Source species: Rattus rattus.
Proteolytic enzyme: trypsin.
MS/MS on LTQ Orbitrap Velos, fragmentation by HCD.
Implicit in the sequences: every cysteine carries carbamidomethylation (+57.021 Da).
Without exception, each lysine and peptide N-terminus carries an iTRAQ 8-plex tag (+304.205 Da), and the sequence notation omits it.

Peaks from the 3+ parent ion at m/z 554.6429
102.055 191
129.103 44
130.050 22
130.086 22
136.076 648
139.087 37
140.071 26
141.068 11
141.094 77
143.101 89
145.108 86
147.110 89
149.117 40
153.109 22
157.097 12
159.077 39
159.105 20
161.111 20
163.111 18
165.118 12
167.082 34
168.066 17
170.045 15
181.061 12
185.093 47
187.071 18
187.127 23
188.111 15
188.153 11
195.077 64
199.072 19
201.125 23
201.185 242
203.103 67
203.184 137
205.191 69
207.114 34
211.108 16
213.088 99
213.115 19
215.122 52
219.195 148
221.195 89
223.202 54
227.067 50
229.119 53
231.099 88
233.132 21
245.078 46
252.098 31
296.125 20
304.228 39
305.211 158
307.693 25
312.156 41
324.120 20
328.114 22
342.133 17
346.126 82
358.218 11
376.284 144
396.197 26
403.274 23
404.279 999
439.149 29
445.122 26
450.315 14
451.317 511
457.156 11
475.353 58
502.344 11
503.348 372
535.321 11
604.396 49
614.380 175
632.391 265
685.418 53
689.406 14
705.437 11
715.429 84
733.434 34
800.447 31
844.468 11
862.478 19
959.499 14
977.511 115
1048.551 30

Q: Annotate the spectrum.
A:
mz,ion
102.06,immonium E
136.08,immonium Y
159.08,int DA-28
187.07,int DA
201.13,int VE-28
203.10,int ET-28
211.11,int VE-18
213.09,int ET-18
227.07,int ED-18
229.12,int VE
231.10,int ET
245.08,int ED
305.21,intact tag
307.69,y2^2+
328.11,int TED-18
346.13,int TED
376.28,a1
404.28,b1
451.32,y1
475.35,a2
503.35,b2
604.40,a3
614.38,y2
632.39,b3
685.42,y3
705.44,a4
715.43,b4-18
733.43,b4
800.45,y4
844.47,b5-18
862.48,b5
959.50,b6-18
977.51,b6
1048.55,b7

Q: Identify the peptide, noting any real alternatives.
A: VVETEDAYK (prob. 0.99)

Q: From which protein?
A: Ras-related protein Rab-35 (Rab35, Q5U316, Rattus norvegicus), residues 129 to 137.

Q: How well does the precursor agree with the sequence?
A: Using the theoretical m/z of 554.6451, one obtains an error of -3.9 ppm.

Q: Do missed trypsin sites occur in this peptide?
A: Zero.

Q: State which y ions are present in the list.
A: y1, y2, y3 and y4.